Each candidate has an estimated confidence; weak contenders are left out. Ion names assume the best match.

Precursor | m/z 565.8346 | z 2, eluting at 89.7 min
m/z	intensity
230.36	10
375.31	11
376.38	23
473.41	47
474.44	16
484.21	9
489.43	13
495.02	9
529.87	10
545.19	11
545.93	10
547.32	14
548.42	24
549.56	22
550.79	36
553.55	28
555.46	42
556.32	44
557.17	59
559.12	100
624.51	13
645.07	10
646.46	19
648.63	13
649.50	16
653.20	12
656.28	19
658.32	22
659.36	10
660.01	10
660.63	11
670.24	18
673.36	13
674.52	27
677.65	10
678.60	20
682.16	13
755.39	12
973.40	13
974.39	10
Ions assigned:
m/z 557.17: precursor-H2O++
m/z 473.41: y2
m/z 376.38: y1
m/z 658.32: b7
m/z 474.44: y2 iso1
m/z 673.36: y4
m/z 755.39: b8
m/z 545.19: b6
m/z 659.36: b7 iso1
Proposed peptide: SGVDVSLPK[TMT6plex] [0.98]
Mods: a TMT 6/10/11-plex tag on K9
Molecular formula: C47[13C]4H88N11[15N]O16
Calculated mass: 1129.6546 Da
Precursor mass error: +0.1 ppm
Bond coverage: 4 of 8
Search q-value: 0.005
Protein match: AHNAK nucleoprotein (Ahnak, E9Q616)
Location: 1714-1722
Neutral mass: 1129.655 Da

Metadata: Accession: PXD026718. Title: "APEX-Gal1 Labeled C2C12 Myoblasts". organism=Mus musculus. The sample: strain: C2C12; material: myoblast cells; treatment: APEX-galectin-1 proximity labeling; extract: streptavidin enrichment of biotinylated proteins. The digestion used trypsin. Recorded with CID fragmentation (instrument: Orbitrap Fusion). Fragment masses are of low resolution, good to about 0.5 m/z.